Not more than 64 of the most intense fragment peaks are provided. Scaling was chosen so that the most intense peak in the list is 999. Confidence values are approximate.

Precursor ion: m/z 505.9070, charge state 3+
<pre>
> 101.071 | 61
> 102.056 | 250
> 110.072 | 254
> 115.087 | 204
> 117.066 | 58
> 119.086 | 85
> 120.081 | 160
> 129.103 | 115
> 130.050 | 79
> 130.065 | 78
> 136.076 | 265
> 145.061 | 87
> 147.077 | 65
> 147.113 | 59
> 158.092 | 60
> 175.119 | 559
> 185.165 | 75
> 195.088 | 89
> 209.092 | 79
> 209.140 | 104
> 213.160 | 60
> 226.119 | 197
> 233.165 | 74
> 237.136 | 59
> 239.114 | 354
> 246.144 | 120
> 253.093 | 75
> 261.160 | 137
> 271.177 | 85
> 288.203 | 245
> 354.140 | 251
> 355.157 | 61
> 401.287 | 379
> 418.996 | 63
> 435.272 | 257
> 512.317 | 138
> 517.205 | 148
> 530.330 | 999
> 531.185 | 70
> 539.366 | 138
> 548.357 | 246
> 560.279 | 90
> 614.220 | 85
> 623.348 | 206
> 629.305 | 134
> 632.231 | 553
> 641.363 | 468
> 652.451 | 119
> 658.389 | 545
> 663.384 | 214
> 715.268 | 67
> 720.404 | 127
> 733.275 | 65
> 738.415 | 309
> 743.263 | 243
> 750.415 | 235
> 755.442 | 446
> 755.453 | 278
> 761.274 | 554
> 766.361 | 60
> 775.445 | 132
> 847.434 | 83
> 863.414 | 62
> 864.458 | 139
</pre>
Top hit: THDYDEPQELIR
Conf.: 99%
Next best: none found
Explained intensity: 63%
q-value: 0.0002
Protein: Trichohyalin-plectin-homology domain-containing protein (Tb11.01.2800, Q383H7)
Location: 287-298
Neutral mass: 1514.699 Da
Stretches of unproven order: T1-H2
Fragment annotation:
<pre>
> 101.071 | 61 <Imm-Q>
> 102.056 | 250 <Imm-E>
> 110.072 | 254 <Imm-H>
> 115.087 | 204 <unknown>
> 117.066 | 58 <unknown>
> 119.086 | 85 <unknown>
> 120.081 | 160 <unknown>
> 129.103 | 115 <unknown>
> 130.050 | 79 <unknown>
> 130.065 | 78 <unknown>
> 136.076 | 265 <Imm-Y>
> 145.061 | 87 <unknown>
> 147.077 | 65 <unknown>
> 147.113 | 59 <unknown>
> 158.092 | 60 <y1-17>
> 175.119 | 559 <y1>
> 185.165 | 75 <unknown>
> 195.088 | 89 <unknown>
> 209.092 | 79 <unknown>
> 209.140 | 104 <unknown>
> 213.160 | 60 <unknown>
> 226.119 | 197 <int. PQ>
> 233.165 | 74 <unknown>
> 237.136 | 59 <unknown>
> 239.114 | 354 <b2>
> 246.144 | 120 <unknown>
> 253.093 | 75 <int. HD>
> 261.160 | 137 <unknown>
> 271.177 | 85 <y2-17>
> 288.203 | 245 <y2>
> 354.140 | 251 <b3>
> 355.157 | 61 <unknown>
> 401.287 | 379 <y3>
> 418.996 | 63 <unknown>
> 435.272 | 257 <unknown>
> 512.317 | 138 <y4-18>
> 517.205 | 148 <b4>
> 530.330 | 999 <y4>
> 531.185 | 70 <int. HDYD>
> 539.366 | 138 <unknown>
> 548.357 | 246 <unknown>
> 560.279 | 90 <unknown>
> 614.220 | 85 <b5-18>
> 623.348 | 206 <unknown>
> 629.305 | 134 <unknown>
> 632.231 | 553 <b5>
> 641.363 | 468 <y5-17>
> 652.451 | 119 <unknown>
> 658.389 | 545 <y5>
> 663.384 | 214 <unknown>
> 715.268 | 67 <unknown>
> 720.404 | 127 <unknown>
> 733.275 | 65 <a6>
> 738.415 | 309 <y6-17>
> 743.263 | 243 <b6-18>
> 750.415 | 235 <unknown>
> 755.442 | 446 <y6>
> 755.453 | 278 <unknown>
> 761.274 | 554 <b6>
> 766.361 | 60 <unknown>
> 775.445 | 132 <unknown>
> 847.434 | 83 <unknown>
> 863.414 | 62 <unknown>
> 864.458 | 139 <unknown>
</pre>

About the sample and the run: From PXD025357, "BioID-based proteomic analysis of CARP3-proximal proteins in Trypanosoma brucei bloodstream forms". Source species: Trypanosoma brucei. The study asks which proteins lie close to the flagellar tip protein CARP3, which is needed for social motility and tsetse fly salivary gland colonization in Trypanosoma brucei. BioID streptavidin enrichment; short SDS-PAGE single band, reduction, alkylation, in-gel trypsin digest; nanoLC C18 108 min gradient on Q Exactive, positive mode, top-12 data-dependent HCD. Sample conditions: material: cells; time: bloodstream form. The protease used was trypsin. Acquired on Q Exactive. Peaks come from MaxQuant's processed lists, in which most multiply charged fragments are given as 1+.